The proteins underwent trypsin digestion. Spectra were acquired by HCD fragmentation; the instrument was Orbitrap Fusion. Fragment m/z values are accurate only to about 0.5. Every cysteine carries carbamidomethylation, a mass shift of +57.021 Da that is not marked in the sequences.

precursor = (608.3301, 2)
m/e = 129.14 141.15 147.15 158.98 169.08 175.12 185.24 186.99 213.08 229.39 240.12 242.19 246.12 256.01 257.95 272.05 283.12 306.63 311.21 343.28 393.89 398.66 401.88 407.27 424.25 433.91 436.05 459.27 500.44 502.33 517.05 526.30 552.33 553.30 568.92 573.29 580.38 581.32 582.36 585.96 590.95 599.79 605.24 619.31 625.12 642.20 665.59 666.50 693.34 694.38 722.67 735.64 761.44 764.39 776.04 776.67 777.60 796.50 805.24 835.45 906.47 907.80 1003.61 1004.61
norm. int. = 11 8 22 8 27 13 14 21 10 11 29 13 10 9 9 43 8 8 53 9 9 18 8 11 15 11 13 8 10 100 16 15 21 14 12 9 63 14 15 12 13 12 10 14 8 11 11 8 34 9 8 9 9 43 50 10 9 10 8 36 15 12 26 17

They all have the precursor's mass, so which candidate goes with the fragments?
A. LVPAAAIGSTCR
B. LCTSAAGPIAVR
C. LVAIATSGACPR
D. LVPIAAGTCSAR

A

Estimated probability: 0.99
Matched peaks: y(1) = 175.12, a(2) = 185.24, b(2) = 213.08, a(5) = 424.25, y(10)²⁺ = 502.33, y(5) = 580.38, y(5) isotope = 581.32, y(6) = 693.34, y(6) isotope = 694.38, y(7) = 764.39, y(8) = 835.45, y(9) = 906.47, y(10) = 1003.61, y(10) isotope = 1004.61